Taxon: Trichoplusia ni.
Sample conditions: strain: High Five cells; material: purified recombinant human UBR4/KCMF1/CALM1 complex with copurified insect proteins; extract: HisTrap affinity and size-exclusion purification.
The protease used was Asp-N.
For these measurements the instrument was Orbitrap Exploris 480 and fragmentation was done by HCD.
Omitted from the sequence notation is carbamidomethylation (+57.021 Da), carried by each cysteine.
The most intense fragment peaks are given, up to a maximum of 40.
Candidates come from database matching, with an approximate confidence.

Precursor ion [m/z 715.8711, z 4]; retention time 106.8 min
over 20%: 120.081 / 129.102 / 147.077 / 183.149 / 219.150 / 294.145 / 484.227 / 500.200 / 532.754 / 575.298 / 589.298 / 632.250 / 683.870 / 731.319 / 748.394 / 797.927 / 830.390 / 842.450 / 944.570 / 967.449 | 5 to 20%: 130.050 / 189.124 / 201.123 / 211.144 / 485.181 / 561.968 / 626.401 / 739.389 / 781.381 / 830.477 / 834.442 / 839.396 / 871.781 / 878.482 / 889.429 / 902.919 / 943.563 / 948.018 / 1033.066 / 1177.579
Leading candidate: (+42.01)-SSMHFVVHPLPGTEDQLIDRLKEVA (prob. 99%)
Theoretical neutral mass: 2859.4589 Da
Intensity explained: 62%
Bonds covered: 13 of 24
From protein: HECT-type E3 ubiquitin transferase (LOC113492745, A0A7E5VD20)
Protein positions: 2-26
Measured neutral mass: 2859.455 Da
Peak annotations:
mz,ion
120.081,imm F
130.050,b(1)
183.149,internal-PL-CO
189.124,y(2)
211.144,internal-PL
484.227,b(8)^2
485.181,b(4)
500.200,internal-PGTED
532.754,b(9)^2
561.968,y(15)^3
589.298,b(10)^2
632.250,b(5)
731.319,b(6)
781.381,b(14)^2
830.390,b(7)
830.477,y(7)
842.450,y(15)^2
902.919,b(16)^2
943.563,y(8)
944.570,y(8) 13C
967.449,b(8)
1177.579,b(10)